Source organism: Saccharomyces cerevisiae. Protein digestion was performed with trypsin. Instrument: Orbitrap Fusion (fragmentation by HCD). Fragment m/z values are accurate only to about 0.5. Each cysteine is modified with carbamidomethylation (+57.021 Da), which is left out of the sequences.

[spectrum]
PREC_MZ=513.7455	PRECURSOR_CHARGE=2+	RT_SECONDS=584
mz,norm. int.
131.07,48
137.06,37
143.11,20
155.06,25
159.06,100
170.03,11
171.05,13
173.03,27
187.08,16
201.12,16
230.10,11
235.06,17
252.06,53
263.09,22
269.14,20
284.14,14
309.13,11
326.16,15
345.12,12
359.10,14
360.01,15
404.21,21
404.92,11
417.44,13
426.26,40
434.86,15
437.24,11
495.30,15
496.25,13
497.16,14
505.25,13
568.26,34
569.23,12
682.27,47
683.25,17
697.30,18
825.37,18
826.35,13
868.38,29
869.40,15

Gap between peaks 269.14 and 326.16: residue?
The spacing comes out at 57.02. That corresponds to glycine (G), residue mass 57.02.

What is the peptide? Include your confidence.
SAWNNQGNK(+8)
Estimated confidence: 99%

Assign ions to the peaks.
131.07 a2, 682.27 y6, 137.06 y1-H2O, 568.26 y5, 868.38 y7, 155.06 y1, 269.14 y2, 869.40 y7 isotope, 434.86 y7(2+), 326.16 y3, 345.12 b3, 569.23 y5 isotope, 437.24 y4-NH3, 309.13 y3-NH3

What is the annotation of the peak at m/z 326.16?
The peak at m/z 326.16 belongs to y3, i.e. the last 3 residues (GNK), charge 1+.

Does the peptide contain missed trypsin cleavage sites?
No missed sites.